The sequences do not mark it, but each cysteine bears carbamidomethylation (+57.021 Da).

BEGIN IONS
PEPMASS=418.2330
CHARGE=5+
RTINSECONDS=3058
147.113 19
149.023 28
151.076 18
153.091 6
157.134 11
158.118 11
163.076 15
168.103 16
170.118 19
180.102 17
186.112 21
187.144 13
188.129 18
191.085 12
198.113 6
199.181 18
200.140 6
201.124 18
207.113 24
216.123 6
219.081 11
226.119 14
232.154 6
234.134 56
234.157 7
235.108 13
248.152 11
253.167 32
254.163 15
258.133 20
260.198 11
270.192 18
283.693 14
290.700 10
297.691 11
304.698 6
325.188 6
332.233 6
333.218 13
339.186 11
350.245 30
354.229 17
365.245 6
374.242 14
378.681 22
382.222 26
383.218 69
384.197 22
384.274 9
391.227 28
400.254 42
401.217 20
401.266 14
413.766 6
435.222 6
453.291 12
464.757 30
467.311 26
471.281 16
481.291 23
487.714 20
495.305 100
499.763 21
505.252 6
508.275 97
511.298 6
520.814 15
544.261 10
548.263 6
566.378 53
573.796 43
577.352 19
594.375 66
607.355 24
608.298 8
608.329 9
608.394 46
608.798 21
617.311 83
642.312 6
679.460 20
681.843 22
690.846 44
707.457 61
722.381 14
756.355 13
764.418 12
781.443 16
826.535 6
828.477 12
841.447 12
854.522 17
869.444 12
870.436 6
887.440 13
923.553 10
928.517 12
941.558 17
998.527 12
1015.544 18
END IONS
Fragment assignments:
- 147.113: y1 +K
- 260.198: y2 +L
- 374.242: y3 +N
- 511.298: y4 +H
- 781.443: y6 +NR
- 391.227: y6^2+
- 928.517: y7 +F
- 464.757: y7^2+
- 1015.544: y8 +S
- 508.275: y8^2+
- 339.186: y8^3+
- 573.796: y9^2+ +M
- 617.311: y10^2+ +S
- 690.846: y11^2+ +F
- 608.394: b5
- 304.698: b5^2+
- 707.457: b6 +V
- 354.229: b6^2+
- 854.522: b7 +F
- 941.558: b8 +S
- 471.281: b8^2+
- 764.418: y6-NH3
- 499.763: y8-NH3^2+
- 608.798: y10-NH3^2+
- 681.843: y11-H2O^2+
- 232.154: b4-NH3^2+
- 923.553: b8-H2O
- 199.181: a2
- 679.460: a6
- 826.535: a7
- 325.188: int PQV
- 382.222: int RPQ
- 481.291: int RPQV
- 495.305: int LRPQ
- 505.252: int SFNR
Match: ILRPQVFSMSFNRHNLK
Reliability: 99%
Modified residues: none
Calculated mass: 2086.1258 Da
Mass error: +1.3 ppm
Explained intensity: 45%
Bonds covered: 11 of 16
Species: Homo sapiens
Precursor neutral mass: 2086.129 Da
Residues the ladder does not order: I1-Q5, N12-R13

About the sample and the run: The sample under study is from Homo sapiens. The sample: strain: U2OS; treatment: hydroxyurea; time: 24 h; extract: His10-SUMO-2 conjugate purification (denaturing). The proteins underwent trypsin digestion. The data were collected using HCD fragmentation.